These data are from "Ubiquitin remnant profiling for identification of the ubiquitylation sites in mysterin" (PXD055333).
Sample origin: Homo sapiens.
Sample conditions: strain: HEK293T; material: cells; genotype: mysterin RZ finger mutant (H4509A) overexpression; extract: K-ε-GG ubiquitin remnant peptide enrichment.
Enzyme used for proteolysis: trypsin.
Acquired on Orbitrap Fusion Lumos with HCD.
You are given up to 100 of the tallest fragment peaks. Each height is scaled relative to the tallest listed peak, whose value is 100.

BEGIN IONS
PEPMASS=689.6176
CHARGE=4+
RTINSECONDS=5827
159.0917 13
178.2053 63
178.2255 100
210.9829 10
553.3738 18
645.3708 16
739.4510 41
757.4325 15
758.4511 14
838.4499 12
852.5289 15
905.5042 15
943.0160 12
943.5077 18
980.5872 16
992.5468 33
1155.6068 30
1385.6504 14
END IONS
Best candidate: KPTLLWLQQFDTEYSFLK(gg)EVR
Estimated confidence: 0.90
Modified residues: a diglycine remnant of ubiquitin on K18; Molecular formula: C129H195N31O36; Monoisotopic mass: 2754.4381 Da; Mass error: +1.2 ppm; Matched intensity: 46%; Bonds covered: 9 of 20; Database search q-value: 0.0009; From protein: E3 ubiquitin-protein ligase RNF213 (RNF213, Q63HN8); Species: Homo sapiens; Observed mass: 2754.441 Da; Specificity: one end was not made by the enzyme
Peak annotations:
* 159.0917 = imm W
* 553.3738 = b5
* 645.3708 = y4
* 739.4510 = b6
* 758.4511 = y5
* 852.5289 = b7
* 905.5042 = y6
* 980.5872 = b8
* 992.5468 = y7
* 1155.6068 = y8